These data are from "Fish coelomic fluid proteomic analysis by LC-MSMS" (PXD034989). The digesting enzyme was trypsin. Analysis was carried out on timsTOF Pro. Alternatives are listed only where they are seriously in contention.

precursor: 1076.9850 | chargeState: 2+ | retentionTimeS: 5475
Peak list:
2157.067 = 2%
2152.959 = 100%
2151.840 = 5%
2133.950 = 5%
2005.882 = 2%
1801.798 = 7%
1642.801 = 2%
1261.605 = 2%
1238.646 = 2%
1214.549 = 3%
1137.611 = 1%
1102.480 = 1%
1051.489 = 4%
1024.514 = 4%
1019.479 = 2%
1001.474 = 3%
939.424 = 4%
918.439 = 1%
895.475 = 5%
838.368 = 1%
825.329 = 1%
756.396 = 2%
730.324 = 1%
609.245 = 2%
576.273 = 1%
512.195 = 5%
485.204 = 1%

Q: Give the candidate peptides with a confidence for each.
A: FGFC(cam)PSELLYTFDGNSNGK [almost certain, 99%]

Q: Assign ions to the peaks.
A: y6 at 576.273, y8 at 838.368, y9 at 939.424, y10 at 1102.480, y16 at 1801.798, y18 at 2005.882, b4 at 512.195, b5 at 609.245, b7 at 825.329, b9 at 1051.489, b10 at 1214.549, parent at 2152.959

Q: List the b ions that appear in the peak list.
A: b4, b5, b7, b9 and b10.

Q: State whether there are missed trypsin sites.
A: No.